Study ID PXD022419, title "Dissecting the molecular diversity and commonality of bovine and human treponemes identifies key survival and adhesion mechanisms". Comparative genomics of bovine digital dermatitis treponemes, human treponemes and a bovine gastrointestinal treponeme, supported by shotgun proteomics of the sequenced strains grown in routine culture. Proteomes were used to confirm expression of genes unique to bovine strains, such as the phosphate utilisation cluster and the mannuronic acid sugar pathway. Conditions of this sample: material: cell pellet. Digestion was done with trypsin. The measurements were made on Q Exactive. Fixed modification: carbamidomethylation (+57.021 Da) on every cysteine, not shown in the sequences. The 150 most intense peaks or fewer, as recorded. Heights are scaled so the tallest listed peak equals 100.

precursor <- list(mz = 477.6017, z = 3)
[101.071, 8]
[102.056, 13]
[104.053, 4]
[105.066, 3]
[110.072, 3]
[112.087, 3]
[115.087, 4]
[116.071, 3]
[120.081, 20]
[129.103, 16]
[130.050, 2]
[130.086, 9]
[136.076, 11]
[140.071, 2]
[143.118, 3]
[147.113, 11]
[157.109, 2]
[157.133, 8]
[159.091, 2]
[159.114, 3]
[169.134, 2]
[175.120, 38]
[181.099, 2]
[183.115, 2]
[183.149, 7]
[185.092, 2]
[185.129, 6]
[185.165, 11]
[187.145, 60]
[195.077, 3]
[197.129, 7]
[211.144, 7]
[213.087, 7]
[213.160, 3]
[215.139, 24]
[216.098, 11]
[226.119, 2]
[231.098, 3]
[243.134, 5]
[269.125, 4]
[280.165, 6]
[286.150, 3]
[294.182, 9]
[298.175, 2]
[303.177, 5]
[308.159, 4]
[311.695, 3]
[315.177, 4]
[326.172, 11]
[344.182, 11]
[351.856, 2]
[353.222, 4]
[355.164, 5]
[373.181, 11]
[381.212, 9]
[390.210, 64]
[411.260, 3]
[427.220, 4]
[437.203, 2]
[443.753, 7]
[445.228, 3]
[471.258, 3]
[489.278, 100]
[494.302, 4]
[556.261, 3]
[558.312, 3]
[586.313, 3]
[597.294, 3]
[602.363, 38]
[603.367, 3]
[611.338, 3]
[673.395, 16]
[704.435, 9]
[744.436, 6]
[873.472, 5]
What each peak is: 175.120 = y1, 303.177 = y2, 390.210 = y3, 489.278 = y4, 602.363 = y5, 673.395 = y6, 744.436 = y7, 873.472 = y8, 215.139 = b2, 344.182 = b3, 445.228 = b4, 558.312 = b5, 157.109 = y1-H2O, 286.150 = y2-NH3, 373.181 = y3-NH3, 197.129 = b2-H2O, 326.172 = b3-H2O, 427.220 = b4-H2O, 187.145 = a2, 157.133 = internal-AI-CO, 185.129 = internal-AI, 185.165 = internal-IV-CO, 213.087 = internal-ET-H2O, 213.160 = internal-IV, 216.098 = internal-SQ, 231.098 = internal-ET, 243.134 = internal-LE, 101.071 = imm(Q), 102.056 = imm(E), 112.087 = imm(R-NH3), 603.367 = y5 M+1
Match: TLETLEAAIVSQR
Match confidence: 99%
Elemental formula: C61H107N17O22; Monoisotopic mass: 1429.7777 Da; Mass error: +3.9 ppm; Intensity explained: 70%; Bond coverage: 11 of 12; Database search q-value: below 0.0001; Order not fixed by the main ion series: T1-L2